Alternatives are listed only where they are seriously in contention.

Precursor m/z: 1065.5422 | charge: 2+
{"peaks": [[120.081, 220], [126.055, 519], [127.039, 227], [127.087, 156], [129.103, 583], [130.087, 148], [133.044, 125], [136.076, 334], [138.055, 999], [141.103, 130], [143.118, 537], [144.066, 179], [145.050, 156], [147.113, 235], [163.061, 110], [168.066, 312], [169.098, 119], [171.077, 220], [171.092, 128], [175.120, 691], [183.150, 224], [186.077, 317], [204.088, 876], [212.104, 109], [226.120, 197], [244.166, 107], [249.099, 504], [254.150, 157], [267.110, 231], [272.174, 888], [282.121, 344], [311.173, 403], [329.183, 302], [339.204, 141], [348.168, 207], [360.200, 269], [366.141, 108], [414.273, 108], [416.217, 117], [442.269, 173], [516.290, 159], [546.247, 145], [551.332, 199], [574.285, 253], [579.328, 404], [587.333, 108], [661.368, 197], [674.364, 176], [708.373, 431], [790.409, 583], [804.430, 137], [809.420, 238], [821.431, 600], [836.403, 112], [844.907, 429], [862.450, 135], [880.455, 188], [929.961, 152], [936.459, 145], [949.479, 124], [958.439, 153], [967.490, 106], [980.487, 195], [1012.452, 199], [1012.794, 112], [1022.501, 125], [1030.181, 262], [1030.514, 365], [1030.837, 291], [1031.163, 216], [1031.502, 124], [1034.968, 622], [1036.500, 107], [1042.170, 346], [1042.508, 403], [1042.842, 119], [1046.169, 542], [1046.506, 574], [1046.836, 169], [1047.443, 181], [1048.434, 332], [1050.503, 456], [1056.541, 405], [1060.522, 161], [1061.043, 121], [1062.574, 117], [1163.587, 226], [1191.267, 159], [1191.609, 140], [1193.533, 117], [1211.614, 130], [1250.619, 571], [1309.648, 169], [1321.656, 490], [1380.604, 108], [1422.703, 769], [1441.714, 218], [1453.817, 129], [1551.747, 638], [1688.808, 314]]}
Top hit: (+57.02)-LTGLHETASINDFSAGVANR (probable)
Formula: C90H144N28O32; Calculated monoisotopic mass: 2129.0501 Da; Error: +9.2 ppm; Explained intensity: 39%; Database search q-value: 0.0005; Precursor neutral mass: 2129.070 Da
Identified fragments: 120.081 -> Imm-F, 143.118 -> a1, 175.120 -> y1, 244.166 -> a2, 254.150 -> b2-H2O, 311.173 -> b3-H2O, 329.183 -> b3, 360.200 -> y3, 414.273 -> a4, 442.269 -> b4, 516.290 -> y5, 551.332 -> a5, 579.328 -> b5, 587.333 -> y6, 674.364 -> y7, 708.373 -> b6, 809.420 -> b7, 821.431 -> y8, 836.403 -> b16++, 844.907 -> y16++, 862.450 -> b8-H2O, 880.455 -> b8, 929.961 -> y18++, 936.459 -> y9, 949.479 -> b9-H2O, 967.490 -> b9, 980.487 -> y19++, 1050.503 -> y10, 1056.541 -> parent-H2O++, 1163.587 -> y11, 1250.619 -> y12, 1309.648 -> b12, 1321.656 -> y13, 1422.703 -> y14, 1551.747 -> y15, 1688.808 -> y16

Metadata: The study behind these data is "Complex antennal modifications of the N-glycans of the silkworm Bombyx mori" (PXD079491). Taxon: Bombyx mori. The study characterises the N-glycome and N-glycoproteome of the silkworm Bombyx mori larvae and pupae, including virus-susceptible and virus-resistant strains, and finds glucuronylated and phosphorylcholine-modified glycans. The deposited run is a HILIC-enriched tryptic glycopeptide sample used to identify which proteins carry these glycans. Experimental condition: extract: HILIC glycopeptide enrichment, trypsin in-solution digest. The protein sample was treated with trypsin for digestion. Setup: Q Exactive HF, HCD.